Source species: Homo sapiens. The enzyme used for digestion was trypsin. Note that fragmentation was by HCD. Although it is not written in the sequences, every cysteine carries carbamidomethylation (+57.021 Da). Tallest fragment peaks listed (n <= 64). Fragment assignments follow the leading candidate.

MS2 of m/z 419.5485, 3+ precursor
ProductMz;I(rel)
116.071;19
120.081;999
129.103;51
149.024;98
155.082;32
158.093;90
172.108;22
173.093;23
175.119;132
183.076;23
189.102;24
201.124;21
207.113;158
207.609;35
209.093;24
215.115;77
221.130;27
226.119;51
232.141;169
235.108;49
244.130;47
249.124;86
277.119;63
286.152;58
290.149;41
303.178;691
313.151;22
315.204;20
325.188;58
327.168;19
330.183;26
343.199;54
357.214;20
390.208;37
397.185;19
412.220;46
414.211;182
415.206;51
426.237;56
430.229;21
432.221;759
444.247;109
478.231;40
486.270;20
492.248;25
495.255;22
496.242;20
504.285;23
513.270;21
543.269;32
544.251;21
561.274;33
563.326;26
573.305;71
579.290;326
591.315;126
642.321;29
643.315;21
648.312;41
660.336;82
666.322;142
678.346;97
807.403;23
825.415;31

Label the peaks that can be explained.
y1 175.119
y2 232.141
y3 303.178
y4 432.221
y5 579.290
y5 2+ 290.149
y6 666.322
b2 244.130
b3 343.199
b4 444.247
b5 591.315
b6 678.346
b7 825.415
y1-NH3 158.093
y2-NH3 215.115
y3-NH3 286.152
y4-H2O 414.211
y4-H2O 2+ 207.609
y5-H2O 561.274
y6-H2O 648.312
b2-H2O 226.119
b3-H2O 325.188
b4-H2O 426.237
b5-H2O 573.305
b6-H2O 660.336
b7-H2O 807.403
a3 315.204
int VT 201.124
int FS-CO 207.113
int TF-CO 221.130
int FS 235.108
int TF 249.124
int FE 277.119
imm F 120.081

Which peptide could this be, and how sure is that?
DKVTFSFEAGR
P(correct): 0.99

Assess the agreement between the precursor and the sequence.
m/z (calc) = 419.5472; error = +3.2 ppm.